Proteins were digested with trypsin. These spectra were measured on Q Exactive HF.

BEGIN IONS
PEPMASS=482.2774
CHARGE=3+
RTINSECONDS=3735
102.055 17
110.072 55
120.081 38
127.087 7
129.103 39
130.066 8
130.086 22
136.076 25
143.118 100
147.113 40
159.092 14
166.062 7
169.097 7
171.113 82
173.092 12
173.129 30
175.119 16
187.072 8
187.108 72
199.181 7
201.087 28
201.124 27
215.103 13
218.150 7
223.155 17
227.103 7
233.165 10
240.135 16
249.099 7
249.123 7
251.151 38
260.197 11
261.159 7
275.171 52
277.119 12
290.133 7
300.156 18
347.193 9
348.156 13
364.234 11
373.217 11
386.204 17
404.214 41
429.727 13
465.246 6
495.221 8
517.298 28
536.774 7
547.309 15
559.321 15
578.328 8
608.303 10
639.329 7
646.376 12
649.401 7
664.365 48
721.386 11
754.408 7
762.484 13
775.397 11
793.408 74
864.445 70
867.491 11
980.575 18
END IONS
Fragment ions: 102.055 Imm-E, 110.072 Imm-H, 129.103 y1-H2O, 130.086 y1-NH3, 147.113 y1, 187.108 a2, 215.103 b2, 260.197 y2, 364.234 int. LHL, 373.217 y9(3+), 465.246 b4, 495.221 int. LDEH, 536.774 b9(2+), 559.321 y9(2+), 578.328 b5, 754.408 y6, 867.491 y7, 980.575 y8
Match: DVLHLLDEHLLK
Reliability: very high, 99%
Formula: C66H109N17O19
Precursor error: +1.2 ppm
Share of listed intensity explained: 27%
Cleavages seen: 8 of 11
Neutral mass: 1443.810 Da
Order taken from the database: D1-V2, D7-H9